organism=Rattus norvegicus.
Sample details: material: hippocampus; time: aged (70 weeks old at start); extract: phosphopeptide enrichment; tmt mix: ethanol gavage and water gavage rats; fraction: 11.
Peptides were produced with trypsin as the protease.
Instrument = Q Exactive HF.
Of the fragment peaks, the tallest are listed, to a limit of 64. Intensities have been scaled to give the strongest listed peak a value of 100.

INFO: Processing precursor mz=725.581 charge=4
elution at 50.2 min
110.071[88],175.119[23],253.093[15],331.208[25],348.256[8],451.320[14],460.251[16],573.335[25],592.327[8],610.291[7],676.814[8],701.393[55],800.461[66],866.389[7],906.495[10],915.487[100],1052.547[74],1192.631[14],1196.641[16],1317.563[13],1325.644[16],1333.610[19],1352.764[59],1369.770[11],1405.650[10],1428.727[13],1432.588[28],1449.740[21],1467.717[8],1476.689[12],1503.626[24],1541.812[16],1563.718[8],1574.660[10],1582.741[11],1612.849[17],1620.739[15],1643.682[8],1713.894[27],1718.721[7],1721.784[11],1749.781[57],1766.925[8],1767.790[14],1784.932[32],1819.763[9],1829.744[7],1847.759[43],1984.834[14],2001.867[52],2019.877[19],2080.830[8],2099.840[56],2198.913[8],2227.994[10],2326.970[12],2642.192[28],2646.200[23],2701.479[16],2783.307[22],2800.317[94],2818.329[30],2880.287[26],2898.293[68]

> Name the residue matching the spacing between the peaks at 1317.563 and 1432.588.
Spacing 115.025 -> aspartate (D), residue mass 115.027.

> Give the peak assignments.
915.487 (y8); 110.071 (imm(H)); 1052.547 (y9); 800.461 (y7); 1749.781 (b15-H3PO4); 2099.840 (b17); 701.393 (y6); 2001.867 (b17-H3PO4); 1847.759 (b15); 1432.588 (b10); 331.208 (y3); 573.335 (y5); 1503.626 (b11); 175.119 (y1); 460.251 (y4); 1325.644 (y12); 253.093 (int(HD)); 1620.739 (b14-H3PO4); 1984.834 (b16); 1317.563 (b9); 1476.689 (b12-H3PO4); 2326.970 (b19); 1582.741 (y15); 1574.660 (b12); 906.495 (b6); 1405.650 (b11-H3PO4); 1819.763 (a15); 2198.913 (b18); 1467.717 (y14); 592.327 (b3); 1563.718 (b13-H3PO4); 1643.682 (b13-H2O); 1829.744 (b15-H2O); 610.291 (b9-H3PO4 2+); 1718.721 (b14)

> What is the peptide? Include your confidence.
[+304.2071]-TGESARS[+79.9663]EDDAASGEHDVQIEGVR
Confidence: 85%
Other possibilities: [+304.2071]-TGES[+79.9663]ARSEDDAASGEHDVQIEGVR (10%)
Localization is not certain.

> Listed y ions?
y1, y3, y4, y5, y6, y7, y8, y9, y12, y14 and y15.

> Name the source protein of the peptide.
Synaptic vesicle 2-related protein (Svop, Q9Z2I7), residues 19 to 42.

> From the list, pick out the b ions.
b3, b6, b9, b10, b11, b12, b14, b15, b16, b17, b18 and b19.